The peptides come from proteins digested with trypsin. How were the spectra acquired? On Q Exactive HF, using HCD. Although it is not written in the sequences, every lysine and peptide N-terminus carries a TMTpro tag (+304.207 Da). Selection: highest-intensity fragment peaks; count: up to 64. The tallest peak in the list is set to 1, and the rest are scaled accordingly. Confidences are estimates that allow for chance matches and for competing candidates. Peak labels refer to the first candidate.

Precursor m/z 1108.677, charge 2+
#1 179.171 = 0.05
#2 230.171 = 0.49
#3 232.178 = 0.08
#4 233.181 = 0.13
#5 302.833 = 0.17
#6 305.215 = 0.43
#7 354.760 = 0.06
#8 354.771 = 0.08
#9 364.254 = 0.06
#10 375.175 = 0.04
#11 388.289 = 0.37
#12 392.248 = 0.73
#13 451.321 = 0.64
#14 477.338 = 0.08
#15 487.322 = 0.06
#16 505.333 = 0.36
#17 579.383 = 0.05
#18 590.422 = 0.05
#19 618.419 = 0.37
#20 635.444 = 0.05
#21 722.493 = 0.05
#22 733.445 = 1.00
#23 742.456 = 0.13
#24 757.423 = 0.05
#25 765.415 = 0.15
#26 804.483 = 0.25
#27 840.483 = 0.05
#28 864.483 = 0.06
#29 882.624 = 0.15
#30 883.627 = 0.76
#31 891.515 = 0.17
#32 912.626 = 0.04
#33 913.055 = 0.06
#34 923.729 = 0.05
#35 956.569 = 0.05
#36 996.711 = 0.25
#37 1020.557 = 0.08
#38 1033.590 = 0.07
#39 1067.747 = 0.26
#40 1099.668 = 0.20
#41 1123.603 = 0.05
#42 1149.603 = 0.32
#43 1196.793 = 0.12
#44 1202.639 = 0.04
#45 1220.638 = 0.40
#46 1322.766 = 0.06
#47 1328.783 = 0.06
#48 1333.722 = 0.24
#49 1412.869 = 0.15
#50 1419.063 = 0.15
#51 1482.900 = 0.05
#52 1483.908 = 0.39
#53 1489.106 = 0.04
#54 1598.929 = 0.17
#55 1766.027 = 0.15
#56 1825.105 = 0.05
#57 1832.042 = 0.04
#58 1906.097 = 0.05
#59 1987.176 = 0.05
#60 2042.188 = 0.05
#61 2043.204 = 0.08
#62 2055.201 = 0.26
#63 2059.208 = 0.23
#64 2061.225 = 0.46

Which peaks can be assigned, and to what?
y1+ +K (451.321); y2+ +K (883.627); y3+ +I (996.711); y4+ +A (1067.747); y5+ +E (1196.793); y7+ +SE (1412.869); y8+ +A (1483.908); y8++ (742.456); y9+ +D (1598.929); y11+ +LL (1825.105); y11++ (913.055); b1+ +S (392.248); b2+ +L (505.333); b3+ +L (618.419); b4+ +D (733.445); b5+ +A (804.483); b6+ +S (891.515); b7+ +E (1020.557); b8+ +E (1149.603); b9+ +A (1220.638); b10+ +I (1333.722); b11+ +K (1766.027); b2-H2O+ (487.322); b9-H2O+ (1202.639); a1+ (364.254); a2+ (477.338); a3+ (590.422); precursor-H2O++ (1099.668); tag ion (305.215)

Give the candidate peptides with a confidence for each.
SLLDASEEAIKK 0.99

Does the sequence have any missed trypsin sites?
No cut occurred after K11, so the count is 1.